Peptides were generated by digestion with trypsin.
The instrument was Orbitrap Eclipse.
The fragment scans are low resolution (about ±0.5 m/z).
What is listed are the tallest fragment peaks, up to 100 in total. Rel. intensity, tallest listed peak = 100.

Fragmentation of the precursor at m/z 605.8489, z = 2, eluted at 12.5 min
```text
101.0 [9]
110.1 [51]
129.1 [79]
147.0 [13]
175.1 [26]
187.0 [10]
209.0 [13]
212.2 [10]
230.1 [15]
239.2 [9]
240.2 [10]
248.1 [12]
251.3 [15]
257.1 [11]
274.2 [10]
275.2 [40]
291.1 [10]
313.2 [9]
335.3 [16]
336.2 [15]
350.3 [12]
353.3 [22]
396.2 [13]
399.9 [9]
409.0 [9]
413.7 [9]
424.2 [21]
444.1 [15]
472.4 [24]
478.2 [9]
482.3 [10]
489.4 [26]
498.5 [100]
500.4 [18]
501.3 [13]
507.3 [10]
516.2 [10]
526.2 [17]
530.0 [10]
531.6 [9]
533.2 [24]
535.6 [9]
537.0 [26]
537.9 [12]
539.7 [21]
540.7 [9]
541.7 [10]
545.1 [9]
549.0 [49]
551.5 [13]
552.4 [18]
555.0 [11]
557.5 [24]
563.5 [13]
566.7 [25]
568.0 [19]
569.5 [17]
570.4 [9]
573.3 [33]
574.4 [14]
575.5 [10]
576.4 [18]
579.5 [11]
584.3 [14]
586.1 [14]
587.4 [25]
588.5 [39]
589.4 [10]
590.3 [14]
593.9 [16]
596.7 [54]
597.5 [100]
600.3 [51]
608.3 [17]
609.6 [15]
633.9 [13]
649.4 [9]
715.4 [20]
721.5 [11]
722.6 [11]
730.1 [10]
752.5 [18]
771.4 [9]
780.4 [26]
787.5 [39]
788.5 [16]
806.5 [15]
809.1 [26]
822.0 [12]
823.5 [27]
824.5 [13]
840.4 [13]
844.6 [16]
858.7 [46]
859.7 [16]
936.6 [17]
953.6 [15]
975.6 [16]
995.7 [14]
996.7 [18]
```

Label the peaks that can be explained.
mz,ion
275.2,y2
587.4,y5
787.5,y7
858.7,y8
995.7,y9
498.5,y9(2+)
549.0,y10(2+)
353.3,b3
424.2,b4
752.5,b7
823.5,b8
936.6,b9
129.1,y1-H2O
507.3,b5-H2O
596.7,prec-H2O(2+)
110.1,immonium H
788.5,y7+i
824.5,b8+i
859.7,y8+i

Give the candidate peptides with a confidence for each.
NTHATVQAIKK (confident)